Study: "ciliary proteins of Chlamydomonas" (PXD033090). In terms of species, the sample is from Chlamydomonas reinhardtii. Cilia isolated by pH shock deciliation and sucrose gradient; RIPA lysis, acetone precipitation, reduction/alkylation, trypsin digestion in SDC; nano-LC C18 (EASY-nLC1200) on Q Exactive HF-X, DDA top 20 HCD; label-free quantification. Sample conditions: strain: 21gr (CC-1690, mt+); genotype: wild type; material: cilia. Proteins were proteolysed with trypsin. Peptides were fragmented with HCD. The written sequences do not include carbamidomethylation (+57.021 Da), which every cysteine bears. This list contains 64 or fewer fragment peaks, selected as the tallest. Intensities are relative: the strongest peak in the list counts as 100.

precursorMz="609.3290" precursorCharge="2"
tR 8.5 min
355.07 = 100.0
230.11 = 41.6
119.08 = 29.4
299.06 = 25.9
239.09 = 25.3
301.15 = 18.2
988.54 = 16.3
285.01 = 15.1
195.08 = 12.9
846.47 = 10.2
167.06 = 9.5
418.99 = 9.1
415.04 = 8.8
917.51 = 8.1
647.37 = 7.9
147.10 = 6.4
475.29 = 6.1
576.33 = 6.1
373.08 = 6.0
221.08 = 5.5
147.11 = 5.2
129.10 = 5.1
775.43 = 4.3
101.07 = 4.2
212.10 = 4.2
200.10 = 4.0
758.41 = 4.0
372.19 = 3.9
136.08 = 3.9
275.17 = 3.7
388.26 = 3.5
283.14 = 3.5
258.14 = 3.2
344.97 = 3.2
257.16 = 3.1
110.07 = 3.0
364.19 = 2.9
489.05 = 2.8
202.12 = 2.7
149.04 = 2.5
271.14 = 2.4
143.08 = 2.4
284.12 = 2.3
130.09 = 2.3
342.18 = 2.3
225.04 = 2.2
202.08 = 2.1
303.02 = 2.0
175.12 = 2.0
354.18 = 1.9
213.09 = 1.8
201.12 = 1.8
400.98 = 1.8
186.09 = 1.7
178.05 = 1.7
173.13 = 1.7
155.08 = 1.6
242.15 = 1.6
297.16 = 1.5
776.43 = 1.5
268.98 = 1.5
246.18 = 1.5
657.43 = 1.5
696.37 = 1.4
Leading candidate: TQAAAQATSLQK - 0.99
Mods: none
Elemental formula: C50H88N16O19
Monoisotopic mass: 1216.6412 Da
Precursor error: +1.9 ppm
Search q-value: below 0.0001
Source protein: Uncharacterized protein (CHLRE_05g239500v5, A0A2K3DT34)
Species: Chlamydomonas reinhardtii
Neutral mass: 1216.643 Da
Residues the ladder does not order: T1-Q2
Annotated peaks: Imm-Q = 101.07, y1-H2O = 129.10, y1-NH3 = 130.09, y1 = 147.11, a2 = 202.12, b2-H2O = 212.10, b2-NH3 = 213.09, b2 = 230.11, y2-H2O = 257.16, y2-NH3 = 258.14, int QAA = 271.14, y2 = 275.17, b3-H2O = 283.14, b3-NH3 = 284.12, b3 = 301.15, int QAAA = 342.18, b4-H2O = 354.18, b4 = 372.19, y3 = 388.26, y4 = 475.29, y5 = 576.33, y6 = 647.37, y7-NH3 = 758.41, y7 = 775.43, y8 = 846.47, y9 = 917.51, y10 = 988.54